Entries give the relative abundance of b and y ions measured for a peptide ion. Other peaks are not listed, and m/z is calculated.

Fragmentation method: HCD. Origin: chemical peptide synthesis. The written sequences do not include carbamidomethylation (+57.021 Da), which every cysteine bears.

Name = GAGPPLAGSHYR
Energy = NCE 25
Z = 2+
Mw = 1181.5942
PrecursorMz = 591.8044
MZ | Intensity | label
--- | --- | ---
129.066 | 3 | b(2)
175.119 | 3 | y(1)
186.087 | 3 | b(3)
283.140 | 8 | b(4)
338.182 | 2 | y(2)
380.193 | 2 | b(5)
450.738 | 4 | y(8)²⁺
475.241 | 3 | y(3)
493.277 | 9 | b(6)
499.264 | 100 | y(9)²⁺
527.775 | 76 | y(10)²⁺
562.273 | 3 | y(4)
563.294 | 3 | y(11)²⁺
564.314 | 8 | b(7)
619.295 | 27 | y(5)
690.332 | 22 | y(6)
803.416 | 7 | y(7)
900.469 | 48 | y(8)
997.521 | 4 | y(9)
1008.490 | 2 | b(11)
1054.543 | 3 | y(10)

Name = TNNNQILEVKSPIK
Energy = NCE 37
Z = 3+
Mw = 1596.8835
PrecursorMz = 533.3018
MZ | Intensity | label
--- | --- | ---
147.113 | 76 | y(1)
216.098 | 61 | b(2)
260.197 | 13 | y(2)
330.141 | 6 | b(3)
336.226 | 14 | y(6)²⁺
357.250 | 72 | y(3)
400.747 | 8 | y(7)²⁺
444.184 | 9 | b(4)
444.282 | 95 | y(4)
457.289 | 40 | y(8)²⁺
513.832 | 9 | y(9)²⁺
572.242 | 20 | b(5)
572.377 | 48 | y(5)
634.882 | 8 | y(11)²⁺
671.445 | 53 | y(6)
685.326 | 9 | b(6)
691.904 | 6 | y(12)²⁺
748.925 | 3 | y(13)²⁺
800.488 | 72 | y(7)
913.572 | 100 | y(8)
1026.656 | 32 | y(9)
1154.714 | 6 | y(10)

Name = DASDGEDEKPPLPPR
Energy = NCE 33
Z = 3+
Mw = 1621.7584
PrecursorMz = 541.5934
MZ | Intensity | label
--- | --- | ---
175.119 | 5 | y(1)
187.071 | 32 | b(2)
272.172 | 3 | y(2)
274.103 | 4 | b(3)
290.184 | 4 | y(5)²⁺
338.711 | 32 | y(6)²⁺
369.224 | 34 | y(3)
389.130 | 3 | b(4)
402.758 | 4 | y(7)²⁺
467.279 | 1 | y(8)²⁺
482.309 | 2 | y(4)
524.793 | 3 | y(9)²⁺
579.361 | 25 | y(5)
589.314 | 2 | y(10)²⁺
617.825 | 16 | y(11)²⁺
675.338 | 12 | y(12)²⁺
676.414 | 100 | y(6)
718.854 | 28 | y(13)²⁺
804.509 | 7 | y(7)
933.552 | 4 | y(8)
1048.579 | 4 | y(9)

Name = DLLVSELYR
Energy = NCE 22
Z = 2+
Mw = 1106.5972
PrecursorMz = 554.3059
MZ | Intensity | label
--- | --- | ---
175.119 | 3 | y(1)
229.118 | 68 | b(2)
338.182 | 8 | y(2)
342.202 | 82 | b(3)
383.708 | 1 | y(6)²⁺
440.250 | 23 | y(7)²⁺
441.271 | 28 | b(4)
451.266 | 6 | y(3)
528.303 | 3 | b(5)
580.309 | 10 | y(4)
657.345 | 1 | b(6)
667.341 | 100 | y(5)
766.409 | 78 | y(6)
770.429 | 2 | b(7)
879.493 | 37 | y(7)

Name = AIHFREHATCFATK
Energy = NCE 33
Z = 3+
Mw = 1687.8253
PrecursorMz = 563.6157
MZ | Intensity | label
--- | --- | ---
147.113 | 37 | y(1)
185.128 | 9 | b(2)
248.160 | 32 | y(2)
313.182 | 2 | b(5)²⁺
319.198 | 11 | y(3)
322.187 | 23 | b(3)
377.703 | 3 | b(6)²⁺
446.233 | 17 | b(7)²⁺
466.266 | 6 | y(4)
468.224 | 3 | y(8)²⁺
481.751 | 11 | b(8)²⁺
532.275 | 11 | b(9)²⁺
610.796 | 11 | y(10)²⁺
612.291 | 26 | b(10)²⁺
626.297 | 8 | y(5)
684.330 | 72 | y(11)²⁺
685.825 | 22 | b(11)²⁺
721.343 | 18 | b(12)²⁺
727.344 | 18 | y(6)
752.859 | 100 | y(12)²⁺
754.399 | 6 | b(6)
771.867 | 3 | b(13)²⁺
798.381 | 12 | y(7)
809.401 | 5 | y(13)²⁺
891.458 | 6 | b(7)
935.440 | 2 | y(8)
962.495 | 3 | b(8)
1064.483 | 2 | y(9)

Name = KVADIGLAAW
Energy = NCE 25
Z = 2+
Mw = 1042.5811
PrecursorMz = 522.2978
MZ | Intensity | label
--- | --- | ---
205.097 | 75 | y(1)
276.134 | 34 | y(2)
299.208 | 2 | b(3)
347.171 | 6 | y(3)
349.216 | 3 | b(7)²⁺
384.734 | 15 | b(8)²⁺
414.235 | 3 | b(4)
420.253 | 6 | b(9)²⁺
517.277 | 3 | y(5)
527.319 | 8 | b(5)
584.340 | 3 | b(6)
630.361 | 2 | y(6)
697.424 | 22 | b(7)
768.461 | 45 | b(8)
839.499 | 100 | b(9)

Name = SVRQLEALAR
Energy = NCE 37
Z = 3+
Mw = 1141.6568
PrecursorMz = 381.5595
MZ | Intensity | label
--- | --- | ---
175.119 | 78 | y(1)
187.108 | 12 | b(2)
236.137 | 4 | b(4)²⁺
246.156 | 47 | y(2)
343.209 | 65 | b(3)
359.240 | 43 | y(3)
430.277 | 100 | y(4)
471.267 | 62 | b(4)
478.785 | 17 | y(8)²⁺
559.320 | 33 | y(5)
584.352 | 21 | b(5)
672.404 | 5 | y(6)
713.394 | 19 | b(6)
784.431 | 5 | b(7)
800.462 | 6 | y(7)

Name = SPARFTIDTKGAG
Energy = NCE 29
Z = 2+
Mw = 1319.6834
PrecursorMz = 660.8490
MZ | Intensity | label
--- | --- | ---
204.098 | 1 | y(3)
332.193 | 6 | y(4)
412.230 | 2 | b(4)
433.241 | 13 | y(5)
444.732 | 2 | b(8)²⁺
495.256 | 1 | b(9)²⁺
548.267 | 3 | y(6)
559.299 | 6 | b(5)
587.814 | 16 | b(11)²⁺
617.333 | 1 | y(12)²⁺
623.333 | 20 | b(12)²⁺
661.352 | 100 | y(7)
773.430 | 8 | b(7)
888.457 | 28 | b(8)
989.505 | 16 | b(9)
1117.600 | 3 | b(10)

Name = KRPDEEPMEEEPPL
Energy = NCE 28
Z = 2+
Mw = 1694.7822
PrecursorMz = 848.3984
MZ | Intensity | label
--- | --- | ---
229.155 | 20 | y(2)
285.203 | 2 | b(2)
326.207 | 100 | y(3)
455.250 | 2 | y(4)
497.283 | 4 | b(4)
556.756 | 2 | b(9)²⁺
621.277 | 4 | b(10)²⁺
626.326 | 2 | b(5)
685.798 | 10 | b(11)²⁺
734.325 | 19 | b(12)²⁺
755.368 | 7 | b(6)
782.851 | 4 | b(13)²⁺
852.421 | 1 | b(7)
941.428 | 2 | y(8)
983.461 | 3 | b(8)
1112.504 | 4 | b(9)
1241.547 | 4 | b(10)
1370.589 | 29 | b(11)

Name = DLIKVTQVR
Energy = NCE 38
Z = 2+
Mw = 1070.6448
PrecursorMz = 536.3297
MZ | Intensity | label
--- | --- | ---
175.119 | 12 | y(1)
229.118 | 34 | b(2)
274.187 | 2 | y(2)
342.202 | 3 | b(3)
365.732 | 17 | y(6)²⁺
402.246 | 5 | y(3)
422.274 | 5 | y(7)²⁺
478.816 | 2 | y(8)²⁺
503.294 | 44 | y(4)
569.366 | 3 | b(5)
602.362 | 92 | y(5)
670.413 | 2 | b(6)
730.457 | 100 | y(6)
843.541 | 27 | y(7)

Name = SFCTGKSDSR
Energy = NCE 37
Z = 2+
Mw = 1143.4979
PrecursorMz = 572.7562
MZ | Intensity | label
--- | --- | ---
175.119 | 28 | y(1)
235.108 | 14 | b(2)
262.151 | 100 | y(2)
377.178 | 3 | y(3)
395.138 | 7 | b(3)
455.706 | 11 | y(8)²⁺
464.210 | 16 | y(4)
592.305 | 8 | y(5)
649.326 | 42 | y(6)
750.374 | 48 | y(7)
910.405 | 39 | y(8)

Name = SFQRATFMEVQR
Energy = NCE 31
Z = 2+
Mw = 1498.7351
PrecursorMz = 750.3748
MZ | Intensity | label
--- | --- | ---
175.119 | 100 | y(1)
402.246 | 50 | y(3)
910.445 | 25 | y(7)
981.482 | 50 | y(8)
1098.504 | 75 | b(9)